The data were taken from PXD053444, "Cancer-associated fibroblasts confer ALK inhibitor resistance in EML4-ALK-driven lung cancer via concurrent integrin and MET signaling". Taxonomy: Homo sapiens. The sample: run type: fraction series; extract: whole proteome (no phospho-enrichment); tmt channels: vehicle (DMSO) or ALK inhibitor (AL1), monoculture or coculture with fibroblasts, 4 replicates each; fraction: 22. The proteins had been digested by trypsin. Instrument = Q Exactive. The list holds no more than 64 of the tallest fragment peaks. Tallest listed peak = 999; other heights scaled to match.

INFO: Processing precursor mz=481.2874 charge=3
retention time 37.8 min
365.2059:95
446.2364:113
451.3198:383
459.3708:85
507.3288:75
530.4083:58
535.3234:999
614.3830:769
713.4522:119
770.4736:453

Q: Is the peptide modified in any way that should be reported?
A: Yes, it is modified: a TMTpro tag on the N-terminus and a TMTpro tag on K7.

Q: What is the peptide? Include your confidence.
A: {"[TMTpro]-MVHGVYK[TMTpro]": "high"}

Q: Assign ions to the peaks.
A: 365.2059 = b4++, 451.3198 = y1+, 507.3288 = a2+, 535.3234 = b2+, 614.3830 = y2+, 713.4522 = y3+, 770.4736 = y4+

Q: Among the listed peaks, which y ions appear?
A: y1, y2, y3 and y4.

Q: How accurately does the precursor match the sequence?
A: -0.3 ppm, based on a calculated m/z of 481.2876.